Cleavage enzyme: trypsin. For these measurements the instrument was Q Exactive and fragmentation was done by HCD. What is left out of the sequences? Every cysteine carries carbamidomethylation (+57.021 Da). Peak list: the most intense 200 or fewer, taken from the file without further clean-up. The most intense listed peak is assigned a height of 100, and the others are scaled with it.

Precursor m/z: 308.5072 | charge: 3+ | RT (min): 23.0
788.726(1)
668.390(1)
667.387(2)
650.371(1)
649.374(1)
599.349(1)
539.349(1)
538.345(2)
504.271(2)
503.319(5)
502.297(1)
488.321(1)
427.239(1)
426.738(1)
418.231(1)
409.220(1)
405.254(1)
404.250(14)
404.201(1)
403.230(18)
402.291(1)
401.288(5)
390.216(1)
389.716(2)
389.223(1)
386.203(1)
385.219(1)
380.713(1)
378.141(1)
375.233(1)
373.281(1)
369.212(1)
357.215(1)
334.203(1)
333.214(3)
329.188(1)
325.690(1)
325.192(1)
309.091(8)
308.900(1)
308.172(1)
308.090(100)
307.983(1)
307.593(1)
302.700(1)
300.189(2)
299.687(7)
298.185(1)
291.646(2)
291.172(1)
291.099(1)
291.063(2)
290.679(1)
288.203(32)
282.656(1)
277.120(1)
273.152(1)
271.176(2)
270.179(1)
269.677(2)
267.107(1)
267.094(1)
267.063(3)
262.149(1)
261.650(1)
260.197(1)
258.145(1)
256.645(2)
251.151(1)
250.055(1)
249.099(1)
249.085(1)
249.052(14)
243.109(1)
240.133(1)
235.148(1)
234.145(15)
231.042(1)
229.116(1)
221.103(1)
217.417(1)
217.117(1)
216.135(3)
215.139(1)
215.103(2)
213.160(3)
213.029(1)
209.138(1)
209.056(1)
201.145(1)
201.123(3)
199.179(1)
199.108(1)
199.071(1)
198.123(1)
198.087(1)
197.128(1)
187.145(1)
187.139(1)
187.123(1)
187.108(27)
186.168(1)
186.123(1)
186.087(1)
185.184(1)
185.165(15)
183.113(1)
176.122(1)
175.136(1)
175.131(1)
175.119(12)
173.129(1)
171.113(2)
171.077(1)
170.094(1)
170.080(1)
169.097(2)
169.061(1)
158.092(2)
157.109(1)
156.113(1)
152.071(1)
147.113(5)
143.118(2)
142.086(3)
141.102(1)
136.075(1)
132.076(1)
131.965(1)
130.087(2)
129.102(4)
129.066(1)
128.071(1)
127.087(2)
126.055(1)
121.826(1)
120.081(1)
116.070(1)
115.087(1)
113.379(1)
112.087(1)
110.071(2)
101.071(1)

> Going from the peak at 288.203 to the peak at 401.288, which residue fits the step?
That is a gap of 113.085, so it matches leucine or isoleucine (L/I) (residue mass 113.084).

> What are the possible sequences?
* AGQEHLLR - very strong, 99%

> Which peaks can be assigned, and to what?
mz,ion
175.119,y1+ +R
288.203,y2+ +L
401.288,y3+ +L
201.145,y3++
538.345,y4+ +H
269.677,y4++
667.387,y5+ +E
426.738,y7++ +GQ
129.066,b2+ +AG
157.109,y1-H2O+
158.092,y1-NH3+
271.176,y2-NH3+
649.374,y5-H2O+
325.192,y5-H2O++
389.223,y6-H2O++
389.716,y6-NH3++
101.071,a2+
110.071,imm H
112.087,imm R-NH3
176.122,y1+ M+1
270.179,y4++ M+1
390.216,y6-NH3++ M+1
402.291,y3+ M+1
427.239,y7++ M+1
539.349,y4+ M+1
668.390,y5+ M+1

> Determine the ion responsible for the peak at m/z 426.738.
m/z 426.738 = y7++; the last 7 residues (GQEHLLR), charge 2+.

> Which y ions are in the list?
y1, y2, y3, y4, y5 and y7.

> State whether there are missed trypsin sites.
No site was missed.

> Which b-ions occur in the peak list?
b2.